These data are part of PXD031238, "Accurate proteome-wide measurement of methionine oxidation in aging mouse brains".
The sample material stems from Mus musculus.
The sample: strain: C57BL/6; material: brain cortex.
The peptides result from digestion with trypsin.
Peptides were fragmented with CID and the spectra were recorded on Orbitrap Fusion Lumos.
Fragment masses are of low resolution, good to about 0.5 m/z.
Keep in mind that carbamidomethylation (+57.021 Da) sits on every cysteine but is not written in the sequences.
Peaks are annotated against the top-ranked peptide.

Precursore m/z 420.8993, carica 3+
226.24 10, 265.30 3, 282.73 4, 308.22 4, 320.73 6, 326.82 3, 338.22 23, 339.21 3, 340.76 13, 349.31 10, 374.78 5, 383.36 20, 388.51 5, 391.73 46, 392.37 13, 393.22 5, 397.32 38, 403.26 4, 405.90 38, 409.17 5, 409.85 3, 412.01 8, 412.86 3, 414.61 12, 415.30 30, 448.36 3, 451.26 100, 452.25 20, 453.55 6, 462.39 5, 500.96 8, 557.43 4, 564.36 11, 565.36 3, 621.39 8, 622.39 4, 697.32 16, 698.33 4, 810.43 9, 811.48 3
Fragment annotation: 338.22 [y2 +YR]; 451.26 [y3 +I]; 226.24 [y3++]; 564.36 [y4 +I]; 282.73 [y4++]; 621.39 [y5 +G]; 500.96 [y8++ +HNQ]; 557.43 [y9++ +L]; 320.73 [b5++]; 697.32 [b6 +G]; 349.31 [b6++]; 810.43 [b7 +I]; 405.90 [b7++]; 462.39 [b8++ +I]; 452.25 [y3 13C]; 565.36 [y4 13C]; 698.33 [b6 13C]; 811.48 [b7 13C]
Putative peptide: FLHNQGIIYR 99%
Modifications: none | Monoisotopic mass: 1259.6775 Da | Precursor error: -1.1 ppm | Bonds covered: 6 of 9 | Taxon: Mus musculus | Specificity: one end was not made by the enzyme